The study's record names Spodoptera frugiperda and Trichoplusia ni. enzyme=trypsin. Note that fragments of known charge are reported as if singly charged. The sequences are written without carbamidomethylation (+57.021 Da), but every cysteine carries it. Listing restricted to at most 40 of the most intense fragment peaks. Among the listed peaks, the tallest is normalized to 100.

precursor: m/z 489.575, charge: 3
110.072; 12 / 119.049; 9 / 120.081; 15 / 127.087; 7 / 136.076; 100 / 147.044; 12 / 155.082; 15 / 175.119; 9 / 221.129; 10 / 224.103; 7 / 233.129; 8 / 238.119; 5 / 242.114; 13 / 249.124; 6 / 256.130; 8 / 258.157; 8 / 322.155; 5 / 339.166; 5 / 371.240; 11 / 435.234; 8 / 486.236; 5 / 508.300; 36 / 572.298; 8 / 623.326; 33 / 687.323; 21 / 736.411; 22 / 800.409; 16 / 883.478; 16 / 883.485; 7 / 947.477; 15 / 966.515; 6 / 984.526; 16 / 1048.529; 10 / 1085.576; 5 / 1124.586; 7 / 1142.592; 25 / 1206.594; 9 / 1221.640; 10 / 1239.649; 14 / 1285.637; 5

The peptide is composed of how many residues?
12 residues long.

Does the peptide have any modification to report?
Yes, modified as follows: oxidation on M11.

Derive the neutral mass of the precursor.
In daltons, 1465.703, from (m/z − 1.00728) × 3.

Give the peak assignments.
y1 +R 175.119; y2 +M(+15.99) 322.155; y3 +L 435.234; y4 +H 572.298; y5 +D 687.323; y6 +I 800.409; y7 +F 947.477; y8 +T 1048.529; y10 +GT 1206.594; y2-CH4SO 258.157; y3-CH4SO 371.240; y4-CH4SO 508.300; y5-CH4SO 623.326; y6-CH4SO 736.411; y7-CH4SO 883.478; y8-CH4SO 984.526; y9-CH4SO 1085.576; y10-CH4SO 1142.592; y11-CH4SO 1239.649; y11-H2O 1285.637; a2 233.129; PG-CO internal 127.087; PG internal 155.082; TF-CO internal 221.129; PGT-H2O internal 238.119; TF internal 249.124; PGT internal 256.130; immonium H 110.072; immonium F 120.081; immonium Y 136.076

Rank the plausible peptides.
{"YPGTTFIDHLM(+15.99)R": 0.99}

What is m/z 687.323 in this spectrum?
Identity of m/z 687.323: y5 - the last 5 residues (DHLMR), charge 1+.

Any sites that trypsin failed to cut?
None present.

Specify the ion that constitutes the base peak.
The peak at m/z 136.076 is immonium Y: the immonium ion of tyrosine.

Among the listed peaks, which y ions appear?
y1, y2, y3, y4, y5, y6, y7, y8 and y10.